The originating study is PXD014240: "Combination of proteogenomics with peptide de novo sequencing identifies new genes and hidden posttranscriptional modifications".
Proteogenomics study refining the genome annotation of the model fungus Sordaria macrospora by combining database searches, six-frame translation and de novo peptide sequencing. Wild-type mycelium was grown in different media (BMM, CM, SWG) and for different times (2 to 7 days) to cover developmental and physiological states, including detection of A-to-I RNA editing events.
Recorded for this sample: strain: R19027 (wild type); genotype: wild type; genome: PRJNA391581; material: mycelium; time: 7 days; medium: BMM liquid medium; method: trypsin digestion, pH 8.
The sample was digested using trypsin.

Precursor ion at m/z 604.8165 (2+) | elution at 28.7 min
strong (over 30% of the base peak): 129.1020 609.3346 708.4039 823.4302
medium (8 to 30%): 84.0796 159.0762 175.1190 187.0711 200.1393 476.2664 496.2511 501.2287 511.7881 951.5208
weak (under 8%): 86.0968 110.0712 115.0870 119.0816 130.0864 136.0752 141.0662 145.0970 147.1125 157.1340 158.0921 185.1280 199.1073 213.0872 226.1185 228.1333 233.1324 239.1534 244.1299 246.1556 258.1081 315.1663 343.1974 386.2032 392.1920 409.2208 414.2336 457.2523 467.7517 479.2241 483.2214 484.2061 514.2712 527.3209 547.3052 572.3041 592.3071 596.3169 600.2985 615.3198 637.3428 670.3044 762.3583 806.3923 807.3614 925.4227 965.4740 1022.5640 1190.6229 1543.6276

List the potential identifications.
#1 DAAKDVISYAR - secure

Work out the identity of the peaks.
  84.0796 immonium K-NH3
  86.0968 immonium L/I
  136.0752 immonium Y
  158.0921 y1-NH3
  159.0762 a2
  175.1190 y1
  187.0711 b2
  200.1393 internal AK
  244.1299 internal KD
  246.1556 y2
  258.1081 b3
  315.1663 internal AKD
  343.1974 internal KDV
  386.2032 b4
  392.1920 y3-NH3
  409.2208 y3
  414.2336 internal AKDV
  467.7517 y8-NH3++
  476.2664 y8++
  479.2241 y4-NH3
  483.2214 b5-H2O
  484.2061 b5-NH3
  496.2511 y4
  501.2287 b5
  511.7881 y9++
  547.3052 y10++
  572.3041 a6
  592.3071 y5-NH3
  600.2985 b6
  609.3346 y5
  708.4039 y6
  823.4302 y7
  951.5208 y8
  1022.5640 y9